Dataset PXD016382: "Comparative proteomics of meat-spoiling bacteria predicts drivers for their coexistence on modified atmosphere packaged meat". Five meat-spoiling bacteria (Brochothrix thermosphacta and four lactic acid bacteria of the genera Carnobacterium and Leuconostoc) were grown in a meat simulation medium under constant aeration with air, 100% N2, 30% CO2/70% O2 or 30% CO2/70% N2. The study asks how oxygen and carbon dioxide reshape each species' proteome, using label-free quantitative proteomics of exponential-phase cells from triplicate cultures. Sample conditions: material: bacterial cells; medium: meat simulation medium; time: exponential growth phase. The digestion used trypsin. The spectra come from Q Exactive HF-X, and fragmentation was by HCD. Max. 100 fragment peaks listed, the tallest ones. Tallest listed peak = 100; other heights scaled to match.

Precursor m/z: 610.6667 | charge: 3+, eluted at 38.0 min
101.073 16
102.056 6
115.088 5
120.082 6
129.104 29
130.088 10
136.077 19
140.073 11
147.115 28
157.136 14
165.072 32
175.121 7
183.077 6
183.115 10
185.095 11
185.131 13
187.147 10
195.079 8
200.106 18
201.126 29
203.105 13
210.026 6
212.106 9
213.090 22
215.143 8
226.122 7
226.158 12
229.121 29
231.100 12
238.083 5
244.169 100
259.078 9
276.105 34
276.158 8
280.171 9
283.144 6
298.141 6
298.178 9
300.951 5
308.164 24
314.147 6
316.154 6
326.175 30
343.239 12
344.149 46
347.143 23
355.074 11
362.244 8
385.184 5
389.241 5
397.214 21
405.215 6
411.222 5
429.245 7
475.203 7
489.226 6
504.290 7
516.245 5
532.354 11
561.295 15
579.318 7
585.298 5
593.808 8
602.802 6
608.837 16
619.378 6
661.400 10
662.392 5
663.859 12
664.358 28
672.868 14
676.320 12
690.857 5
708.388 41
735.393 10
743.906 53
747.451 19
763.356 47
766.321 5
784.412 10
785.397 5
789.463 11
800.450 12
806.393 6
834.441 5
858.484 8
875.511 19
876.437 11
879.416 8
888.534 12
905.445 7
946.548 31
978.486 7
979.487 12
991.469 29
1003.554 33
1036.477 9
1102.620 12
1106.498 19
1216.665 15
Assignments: 147.115 y1 +K; 362.244 y3 +SK; 532.354 y5 +GL; 661.400 y6 +E; 789.463 y7 +Q; 888.534 y8 +V; 1003.554 y9 +D; 1102.620 y10 +V; 1216.665 y11 +N; 608.837 y11^2; 672.868 y12^2 +Q; 708.388 y13^2 +A; 743.906 y14^2 +A; 800.450 y15^2 +I; 231.100 b2 +ET; 129.104 y1-H2O; 130.088 y1-NH3; 663.859 y12-H2O^2; 664.358 y12-NH3^2; 735.393 y14-NH3^2; 213.090 b2-H2O; 326.175 b3-H2O; 397.214 b4-H2O; 102.056 a1; 203.105 a2; 314.147 internal-AQN; 101.073 Imm-Q
Matches:
1. ETIAAQNVDVQEGLSKK: 0.99
Mods: none; Chemical formula: C77H132N22O29; Theoretical neutral mass: 1828.9531 Da; Precursor error: +13.8 ppm; Explained intensity: 34%; Cleavages seen: 13 of 16; Order taken from the database: E1-T2, G13-L14, S15-K16
Apparently also in the isolation window: M[+15.9949]QAQGAYLVPK [z=2] - 244.169 y2; 276.105 b2; 343.239 y3; 347.143 b3; 475.203 b4; 747.451 y7; 875.511 y8; 879.416 b8; 946.548 y9; 978.486 b9